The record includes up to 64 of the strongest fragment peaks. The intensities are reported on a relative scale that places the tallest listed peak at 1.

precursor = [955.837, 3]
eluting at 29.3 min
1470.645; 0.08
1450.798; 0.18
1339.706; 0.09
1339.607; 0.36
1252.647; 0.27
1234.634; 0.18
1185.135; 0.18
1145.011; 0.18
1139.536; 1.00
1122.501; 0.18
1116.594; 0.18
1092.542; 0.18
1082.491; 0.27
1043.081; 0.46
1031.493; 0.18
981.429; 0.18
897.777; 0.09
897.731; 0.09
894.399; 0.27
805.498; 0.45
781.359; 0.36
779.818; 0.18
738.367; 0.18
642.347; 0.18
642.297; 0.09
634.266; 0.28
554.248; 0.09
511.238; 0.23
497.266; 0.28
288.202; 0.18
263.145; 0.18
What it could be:
1. YVYAHFPINVNVVEKDGDKFIEIR | 0.60
Observed mass: 2864.489 Da
Assignments: 288.20 y2, 805.50 y6, 1043.08 y18^2, 1116.59 y19^2, 1185.14 y20^2, 781.36 b6

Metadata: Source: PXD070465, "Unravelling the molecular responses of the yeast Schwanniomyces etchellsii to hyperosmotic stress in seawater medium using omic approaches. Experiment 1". The sample: organism: Schwanniomyces etchellsii; strain: CECT 11406; material: yeast cells. Digestion: trypsin. The data come from TripleTOF 6600+.